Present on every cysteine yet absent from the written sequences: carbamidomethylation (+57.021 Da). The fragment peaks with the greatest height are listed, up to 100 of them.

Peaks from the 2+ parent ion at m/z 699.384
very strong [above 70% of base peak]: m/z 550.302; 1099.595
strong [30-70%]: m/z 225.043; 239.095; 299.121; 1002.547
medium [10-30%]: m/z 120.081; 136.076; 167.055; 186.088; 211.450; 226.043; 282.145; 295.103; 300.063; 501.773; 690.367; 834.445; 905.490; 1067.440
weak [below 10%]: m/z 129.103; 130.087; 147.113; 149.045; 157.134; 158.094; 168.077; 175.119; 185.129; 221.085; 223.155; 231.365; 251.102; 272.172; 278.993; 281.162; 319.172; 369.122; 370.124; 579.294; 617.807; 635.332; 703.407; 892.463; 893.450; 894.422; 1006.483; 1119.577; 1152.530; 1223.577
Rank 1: QGLPPAMSLALSGR
Chance of being right: 99%
Formula: C60H104N18O18S
Monoisotopic mass: 1396.7497 Da
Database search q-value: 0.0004
From protein: Transcriptional regulator, Cro/CI family (BruAb1_1831, Q57B38)
Location: 540-553
Neutral mass: 1396.753 Da
Order not fixed by the main ion series: Q1-G2, S8-L11, S12-G13
Annotated peaks: y(1)+ = 175.12 | y(3)+ = 319.17 | y(7)+ = 703.41 | y(8)+ = 834.45 | y(9)+ = 905.49 | y(10)+ = 1002.55 | y(10)++ = 501.77 | y(11)+ = 1099.60 | y(11)++ = 550.30 | b(2)+ = 186.09 | b(2)-H2O+ = 168.08 | b(3)-H2O+ = 281.16 | b(3)-NH3+ = 282.15 | a(2)+ = 158.09 | parent-H2O++ = 690.37 | int. LA-CO = 157.13 | int. LA = 185.13

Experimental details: The specimen is from Brucella abortus. Conditions of this sample: strain: 104-M; material: cells. The digest was prepared with trypsin. Acquisition was done on Q Exactive.